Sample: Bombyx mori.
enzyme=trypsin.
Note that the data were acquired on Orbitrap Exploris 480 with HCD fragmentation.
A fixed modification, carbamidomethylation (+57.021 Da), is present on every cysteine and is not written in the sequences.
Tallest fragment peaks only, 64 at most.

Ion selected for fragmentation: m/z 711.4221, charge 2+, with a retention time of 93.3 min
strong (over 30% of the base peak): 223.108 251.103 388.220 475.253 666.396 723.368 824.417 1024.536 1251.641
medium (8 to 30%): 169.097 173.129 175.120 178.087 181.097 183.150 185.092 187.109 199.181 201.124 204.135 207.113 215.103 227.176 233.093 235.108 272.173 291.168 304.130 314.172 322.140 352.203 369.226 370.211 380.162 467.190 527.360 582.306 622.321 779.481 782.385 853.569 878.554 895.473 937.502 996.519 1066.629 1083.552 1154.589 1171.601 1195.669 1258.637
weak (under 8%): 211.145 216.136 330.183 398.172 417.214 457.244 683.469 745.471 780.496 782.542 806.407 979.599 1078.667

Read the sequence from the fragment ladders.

The precursor is at m/z 711.4221, its charge is 2+, and its neutral mass is 1420.830 Da.

Start at 19.018 (water plus a proton) and follow the y series from the C-terminus:
y1 175.120: +156.102 = R
y2 272.173: +97.053 = P
y3 369.226: +97.053 = P
y ion 666.396: +297.170 = a gap that this step does not resolve
y ion 779.481: +113.085 = L/I
y ion 878.554: +99.073 = V
y ion 979.599: +101.045 = T
y ion 1066.629: +87.030 = S
y ion 1195.669: +129.040 = E
Gap between the last y ion and the whole peptide (MH+): 226.17 = possibly L/I + L/I

The steps fix {226.17}ESTVL{297.170}PPR, where a mass stands for residues that they leave open. L stands for leucine or isoleucine, which have the same mass.

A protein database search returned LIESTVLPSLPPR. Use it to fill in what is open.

226.17 Da is LI, whose residues add up to 226.168.
297.170 Da is PSL, whose residues add up to 297.169.
Whole peptide: calculated 1420.829 Da, measured 1420.830.

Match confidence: very strong, 99%
Ions assigned: 175.120 -> y1+, 199.181 -> a2+, 227.176 -> b2+, 272.173 -> y2+, 352.203 -> y3-NH3+, 369.226 -> y3+, 666.396 -> y6+, 779.481 -> y7+, 878.554 -> y8+, 979.599 -> y9+, 1066.629 -> y10+, 1195.669 -> y11+